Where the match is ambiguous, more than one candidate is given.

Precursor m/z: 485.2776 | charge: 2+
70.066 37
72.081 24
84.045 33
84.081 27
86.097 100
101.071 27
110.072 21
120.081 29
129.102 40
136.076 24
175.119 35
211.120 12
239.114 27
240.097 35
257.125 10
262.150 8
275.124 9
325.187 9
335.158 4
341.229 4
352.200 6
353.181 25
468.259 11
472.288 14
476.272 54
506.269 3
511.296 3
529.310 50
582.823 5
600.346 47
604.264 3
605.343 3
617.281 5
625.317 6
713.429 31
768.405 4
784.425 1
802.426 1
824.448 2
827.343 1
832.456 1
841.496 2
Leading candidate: QQLAGPSLR
Posterior probability: 0.99
Theoretical neutral mass: 968.5403 Da
Matched intensity: 68%
Protein match: Dead end protein homolog 1 (Dnd1, Q6VY05)
Residues: 226-234
Organism: Mus musculus
Order not shown by the fragments: P6-L8
Interpreted peaks: imm(L/I) (86.10); precursor-H2O²⁺ (476.27); y5 (529.31); y6 (600.35); imm(P) (70.07); b2-NH3 (240.10); y1 (175.12); imm(Q-NH3) (84.05); y7 (713.43); a1 (101.07); b2-H2O (239.11); b3-NH3 (353.18); y4 (472.29); b2 (257.13); b3-H2O (352.20); y5-H2O (511.30); y8 (841.50)

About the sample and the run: Organism of origin: Mus musculus. Digest: trypsin. How were the spectra acquired? On Q Exactive HF-X, using HCD.